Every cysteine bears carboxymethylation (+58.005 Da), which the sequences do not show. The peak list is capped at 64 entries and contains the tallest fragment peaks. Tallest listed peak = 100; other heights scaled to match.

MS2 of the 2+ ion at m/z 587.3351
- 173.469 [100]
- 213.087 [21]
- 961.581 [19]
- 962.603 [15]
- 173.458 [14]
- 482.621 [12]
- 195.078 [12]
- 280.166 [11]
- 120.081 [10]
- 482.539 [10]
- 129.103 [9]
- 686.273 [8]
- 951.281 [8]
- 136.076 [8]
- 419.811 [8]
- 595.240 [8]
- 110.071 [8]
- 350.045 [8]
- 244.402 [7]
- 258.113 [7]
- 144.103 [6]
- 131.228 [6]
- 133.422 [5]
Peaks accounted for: b2 213.087 | y8 961.581 | b2-H2O 195.078 | imm. F 120.081
Proposed sequence: DPAKLFLVDR
Probability: 60%

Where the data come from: Sample source (organism): Homo sapiens. Sample details: material: immortalized podocytes, streptavidin pulldown; treatment: BioID bait Rac1; genotype: wild type. Peptides were generated by digestion with trypsin. Run on Orbitrap Fusion.